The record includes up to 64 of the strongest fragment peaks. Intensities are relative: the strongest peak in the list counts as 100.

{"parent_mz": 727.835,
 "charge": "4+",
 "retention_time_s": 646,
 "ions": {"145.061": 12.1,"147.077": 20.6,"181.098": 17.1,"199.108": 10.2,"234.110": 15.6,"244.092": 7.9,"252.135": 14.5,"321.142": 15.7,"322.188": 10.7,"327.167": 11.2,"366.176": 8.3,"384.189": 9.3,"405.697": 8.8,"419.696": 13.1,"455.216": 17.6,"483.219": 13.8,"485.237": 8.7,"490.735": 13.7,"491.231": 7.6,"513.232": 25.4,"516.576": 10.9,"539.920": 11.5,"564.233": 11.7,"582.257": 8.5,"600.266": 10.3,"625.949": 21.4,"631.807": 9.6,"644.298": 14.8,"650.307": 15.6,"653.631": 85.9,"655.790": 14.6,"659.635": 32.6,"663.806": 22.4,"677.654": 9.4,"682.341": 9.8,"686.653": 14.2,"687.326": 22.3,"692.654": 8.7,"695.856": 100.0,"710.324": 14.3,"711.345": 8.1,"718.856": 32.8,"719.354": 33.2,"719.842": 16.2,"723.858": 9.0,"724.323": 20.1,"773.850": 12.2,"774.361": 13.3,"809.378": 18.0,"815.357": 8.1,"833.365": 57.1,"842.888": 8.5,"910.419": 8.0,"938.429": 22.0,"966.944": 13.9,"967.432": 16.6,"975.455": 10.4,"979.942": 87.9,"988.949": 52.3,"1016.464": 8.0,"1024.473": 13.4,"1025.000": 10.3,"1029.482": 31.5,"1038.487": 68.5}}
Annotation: 147.077: y2 +GA, 234.110: y3 +S, 321.142: y4 +S, 564.233: y7 +GGE, 833.365: y10 +PTA, 644.298: b6, 419.696: b8++ +GH, 455.216: b9++ +A, 490.735: b10++ +A, 655.790: b14++, 724.323: b15++ +H, 483.219: b15+++, 773.850: b16++ +V, 809.378: b17++ +A, 539.920: b17+++, 938.429: b21++, 625.949: b21+++, 988.949: b22++ +T, 659.635: b22+++, 1038.487: b23++ +V, 692.654: b23+++, 815.357: y10-H2O, 979.942: b22-H2O++, 1029.482: b23-H2O++, 145.061: int. SG, 181.098: int. PT-H2O, 199.108: int. PT, 244.092: int. GAD, 327.167: int. PTAG, 384.189: int. PTAGG, 513.232: int. PTAGGE
Candidate: GATREEGHAASGADHVASGGGTVPTAGGESSGA - highly likely
Modifications: none | Formula: C115H182N40O49 | Matched intensity: 54% | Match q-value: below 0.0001 | Protein: Conserved domain protein (DVU_3320, Q725V5)

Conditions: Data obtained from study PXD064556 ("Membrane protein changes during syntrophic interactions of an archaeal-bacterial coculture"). Organisms in this study: Nitratidesulfovibrio vulgaris str. Hildenborough and Methanococcus maripaludis S2. Peptides were produced with trypsin as the protease. The instrument was Orbitrap Exploris 480, and the fragmentation method was HCD.